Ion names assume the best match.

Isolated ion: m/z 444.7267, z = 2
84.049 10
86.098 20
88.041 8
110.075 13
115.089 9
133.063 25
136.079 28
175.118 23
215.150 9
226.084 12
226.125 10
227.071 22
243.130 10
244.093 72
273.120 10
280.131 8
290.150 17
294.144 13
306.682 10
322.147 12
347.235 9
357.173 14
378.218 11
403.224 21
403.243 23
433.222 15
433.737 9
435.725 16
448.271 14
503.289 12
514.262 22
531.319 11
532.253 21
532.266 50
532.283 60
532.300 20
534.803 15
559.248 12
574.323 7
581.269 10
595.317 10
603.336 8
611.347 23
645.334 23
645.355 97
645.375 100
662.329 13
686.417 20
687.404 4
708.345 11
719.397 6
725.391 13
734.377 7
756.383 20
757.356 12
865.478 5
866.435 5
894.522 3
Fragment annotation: 175.12 [y1+ +R], 290.15 [y2+ +D], 403.22 [y3+ +L], 532.27 [y4+ +E], 645.36 [y5+ +L], 244.09 [b2+ +DQ], 357.17 [b3+ +L], 273.12 [y2-NH3+], 514.26 [y4-H2O+], 756.38 [y6-NH3+], 226.08 [b2-H2O+], 435.73 [p-H2O++], 86.10 [immonium L/I]
Putative peptide: DQLELDR
Posterior probability: 98%
Modifications: none
Error: +4.5 ppm
From protein: TBC1 domain family member 2B (TBC1D2B, Q9UPU7)
Residues: 482-488
Measured neutral mass: 887.439 Da

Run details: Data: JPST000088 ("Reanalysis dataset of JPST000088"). Origin (species): Homo sapiens. Human dermal fibroblast proteome digested, analysed without prefractionation on a two-meter-long monolithic silica C18 capillary column coupled to a TripleTOF 5600; searched with ProteinPilot, X!Tandem and Comet at 1% FDR. Proteins were subjected to digestion with trypsin. Acquisition instrument: TripleTOF 5600.